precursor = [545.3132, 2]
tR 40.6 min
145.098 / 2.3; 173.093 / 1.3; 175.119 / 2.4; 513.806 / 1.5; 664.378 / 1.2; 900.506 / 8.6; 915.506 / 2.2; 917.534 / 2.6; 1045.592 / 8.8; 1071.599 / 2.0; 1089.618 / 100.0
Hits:
#1 TAPRTIFQR - 90%
Formula: C48H80N16O13
Calculated mass: 1088.6091 Da
Intensity explained: 91%
Bonds covered: 3 of 8
Source protein: Ataxin-10 (ATXN10, Q9UBB4)
Position in protein: 41-49
Residues whose order the peaks leave open: T1-A2, P3-R4, T5-Q8
Ion assignments: {"a2": 145.098, "b2": 173.093, "y1": 175.119, "y5": 664.378, "y7-NH3": 900.506, "b8": 915.506, "y7": 917.534, "parent": 1089.618}

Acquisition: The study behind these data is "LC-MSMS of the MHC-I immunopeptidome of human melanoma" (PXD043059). The sample is from Homo sapiens. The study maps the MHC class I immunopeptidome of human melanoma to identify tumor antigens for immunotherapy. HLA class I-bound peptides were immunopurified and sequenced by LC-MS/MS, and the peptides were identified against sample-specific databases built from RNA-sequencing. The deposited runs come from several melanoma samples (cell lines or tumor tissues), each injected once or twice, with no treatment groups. Experimental condition: extract: MHC class I immunoprecipitated peptides. The peptides went into the measurement without being digested by a protease. The experiment used orbitrap as its mass spectrometer.